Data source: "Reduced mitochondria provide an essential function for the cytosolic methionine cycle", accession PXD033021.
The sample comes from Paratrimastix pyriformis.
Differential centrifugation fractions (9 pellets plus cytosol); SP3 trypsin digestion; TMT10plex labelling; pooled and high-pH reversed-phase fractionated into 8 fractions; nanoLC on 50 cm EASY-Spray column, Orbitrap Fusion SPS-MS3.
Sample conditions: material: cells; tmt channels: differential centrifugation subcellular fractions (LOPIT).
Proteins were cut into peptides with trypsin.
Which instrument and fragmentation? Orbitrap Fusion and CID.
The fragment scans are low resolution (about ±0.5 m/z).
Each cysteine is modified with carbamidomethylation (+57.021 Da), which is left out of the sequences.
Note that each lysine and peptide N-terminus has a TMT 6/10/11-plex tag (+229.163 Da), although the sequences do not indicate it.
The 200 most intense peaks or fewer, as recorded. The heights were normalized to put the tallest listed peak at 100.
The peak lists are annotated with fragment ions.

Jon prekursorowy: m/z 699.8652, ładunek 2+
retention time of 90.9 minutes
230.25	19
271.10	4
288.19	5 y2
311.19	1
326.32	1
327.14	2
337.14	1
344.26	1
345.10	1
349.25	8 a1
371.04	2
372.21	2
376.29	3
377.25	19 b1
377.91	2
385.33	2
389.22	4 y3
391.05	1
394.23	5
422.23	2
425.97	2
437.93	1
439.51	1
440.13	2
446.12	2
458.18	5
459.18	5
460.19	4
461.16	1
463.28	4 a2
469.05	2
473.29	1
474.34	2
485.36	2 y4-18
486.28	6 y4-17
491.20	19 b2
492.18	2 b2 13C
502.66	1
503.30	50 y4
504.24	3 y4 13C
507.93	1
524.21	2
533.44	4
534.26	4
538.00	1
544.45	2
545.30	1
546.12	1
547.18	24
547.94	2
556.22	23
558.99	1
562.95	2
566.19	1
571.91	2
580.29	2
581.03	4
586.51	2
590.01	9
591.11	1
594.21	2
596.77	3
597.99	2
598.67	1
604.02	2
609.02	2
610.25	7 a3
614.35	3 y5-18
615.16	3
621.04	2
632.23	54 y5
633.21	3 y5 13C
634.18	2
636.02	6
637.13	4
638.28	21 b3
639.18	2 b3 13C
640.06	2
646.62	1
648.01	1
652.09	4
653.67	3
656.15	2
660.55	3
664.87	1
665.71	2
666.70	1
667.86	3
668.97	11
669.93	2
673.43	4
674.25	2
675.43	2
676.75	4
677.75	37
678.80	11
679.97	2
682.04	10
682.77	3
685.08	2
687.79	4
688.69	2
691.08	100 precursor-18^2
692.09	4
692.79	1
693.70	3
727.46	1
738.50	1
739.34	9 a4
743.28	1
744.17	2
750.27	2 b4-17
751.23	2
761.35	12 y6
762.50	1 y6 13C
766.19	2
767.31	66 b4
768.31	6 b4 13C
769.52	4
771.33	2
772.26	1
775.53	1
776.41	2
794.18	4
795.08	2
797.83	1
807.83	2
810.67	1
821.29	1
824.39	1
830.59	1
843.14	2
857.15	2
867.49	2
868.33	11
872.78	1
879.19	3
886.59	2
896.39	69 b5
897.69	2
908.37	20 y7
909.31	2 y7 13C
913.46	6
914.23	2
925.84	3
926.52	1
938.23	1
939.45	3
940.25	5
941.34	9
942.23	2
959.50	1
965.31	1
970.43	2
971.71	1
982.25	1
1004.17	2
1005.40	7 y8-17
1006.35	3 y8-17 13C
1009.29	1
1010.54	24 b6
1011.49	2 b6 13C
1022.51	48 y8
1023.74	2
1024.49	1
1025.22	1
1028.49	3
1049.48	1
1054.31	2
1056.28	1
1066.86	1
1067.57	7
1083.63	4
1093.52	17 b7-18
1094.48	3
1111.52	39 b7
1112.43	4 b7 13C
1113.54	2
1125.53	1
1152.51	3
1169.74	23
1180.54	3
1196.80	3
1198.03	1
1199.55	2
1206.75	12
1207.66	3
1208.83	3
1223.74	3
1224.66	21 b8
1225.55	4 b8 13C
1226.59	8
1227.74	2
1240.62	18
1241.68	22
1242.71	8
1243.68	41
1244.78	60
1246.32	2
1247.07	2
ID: FNFQ[+0.9840]ENTIR
Match confidence: secure, 99%
Calculated monoisotopic mass: 1397.7142 Da; Matched intensity: 50%; Backbone bonds with an ion: 8 of 8; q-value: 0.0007; Source protein: 40S ribosomal protein S3 (PAPYR_4798, A0ABQ8ULE9); Order not shown by the fragments: none